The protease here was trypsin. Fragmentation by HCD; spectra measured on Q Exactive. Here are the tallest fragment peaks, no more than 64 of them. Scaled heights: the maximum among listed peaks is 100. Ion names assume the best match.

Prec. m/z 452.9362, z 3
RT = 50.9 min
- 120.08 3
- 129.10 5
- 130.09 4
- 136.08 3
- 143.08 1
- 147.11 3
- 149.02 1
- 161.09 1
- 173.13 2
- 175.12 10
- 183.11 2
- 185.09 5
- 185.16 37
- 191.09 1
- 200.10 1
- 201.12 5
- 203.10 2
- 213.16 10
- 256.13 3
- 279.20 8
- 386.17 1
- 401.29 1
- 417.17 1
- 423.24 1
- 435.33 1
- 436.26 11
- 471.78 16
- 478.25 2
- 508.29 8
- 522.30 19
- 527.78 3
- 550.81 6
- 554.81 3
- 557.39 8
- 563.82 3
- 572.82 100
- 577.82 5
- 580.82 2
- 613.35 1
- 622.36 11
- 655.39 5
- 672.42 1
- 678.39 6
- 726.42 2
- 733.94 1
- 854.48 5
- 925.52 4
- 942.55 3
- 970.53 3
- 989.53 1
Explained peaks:
175.12 → y(1) +R
557.39 → y(4) +LLR
279.20 → y(4)(2+)
672.42 → y(5) +D
436.26 → y(8)(2+) +GAA
942.55 → y(9) +A
471.78 → y(9)(2+)
522.30 → y(10)(2+) +T
572.82 → y(11)(2+) +T
622.36 → y(12)(2+) +V
213.16 → b(2) +LV
655.39 → y(5)-NH3
726.42 → y(6)-NH3
854.48 → y(8)-NH3
925.52 → y(9)-NH3
563.82 → y(11)-H2O(2+)
613.35 → y(12)-H2O(2+)
185.16 → a(2)
143.08 → internal AA
173.13 → internal VT-CO
183.11 → internal VT-H2O
185.09 → internal TT-H2O
200.10 → internal AGA
201.12 → internal VT
203.10 → internal TT
ID: LVTTAGAADLLRR - 99%
Mods: none
Precursor mass error: -1.3 ppm
Matched intensity: 79%
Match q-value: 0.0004
Neutral mass: 1355.787 Da
Residues the ladder does not order: G6-A8, L10-R12